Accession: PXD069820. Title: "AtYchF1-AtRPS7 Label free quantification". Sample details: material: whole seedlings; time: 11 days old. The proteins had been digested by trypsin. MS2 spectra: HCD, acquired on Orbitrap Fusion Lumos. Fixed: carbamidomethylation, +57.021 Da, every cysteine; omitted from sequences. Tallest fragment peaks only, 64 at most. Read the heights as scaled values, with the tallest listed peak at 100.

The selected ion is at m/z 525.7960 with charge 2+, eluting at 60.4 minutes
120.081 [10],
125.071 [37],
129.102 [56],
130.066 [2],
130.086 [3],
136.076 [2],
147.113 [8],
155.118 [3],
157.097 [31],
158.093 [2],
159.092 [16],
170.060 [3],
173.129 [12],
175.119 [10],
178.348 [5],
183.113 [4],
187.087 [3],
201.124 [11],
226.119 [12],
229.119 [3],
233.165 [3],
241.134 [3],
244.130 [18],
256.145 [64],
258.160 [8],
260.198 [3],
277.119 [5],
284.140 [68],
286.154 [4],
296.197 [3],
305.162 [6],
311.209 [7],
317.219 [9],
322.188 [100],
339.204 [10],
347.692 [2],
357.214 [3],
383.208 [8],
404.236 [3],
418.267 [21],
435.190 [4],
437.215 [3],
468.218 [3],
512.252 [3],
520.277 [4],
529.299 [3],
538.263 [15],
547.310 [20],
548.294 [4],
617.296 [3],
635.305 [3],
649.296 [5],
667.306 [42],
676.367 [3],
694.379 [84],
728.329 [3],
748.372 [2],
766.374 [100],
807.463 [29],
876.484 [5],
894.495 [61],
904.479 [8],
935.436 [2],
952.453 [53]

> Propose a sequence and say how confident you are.
[Carbamyl]-LSIFETGIK 85%

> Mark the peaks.
mz,ion
694.38,y6
894.50,y8
129.10,a1
157.10,b1
807.46,y7
418.27,y4
547.31,y5
244.13,b2
226.12,b2-H2O
201.12,y4-NH3++
339.20,b3-H2O
120.08,imm. F
317.22,y3
147.11,y1
904.48,b8
876.48,y8-H2O
435.19,internal FETG
529.30,y5-H2O
357.21,b3
404.24,y7++
676.37,y6-H2O
260.20,y2
130.09,y1-NH3
347.69,y6++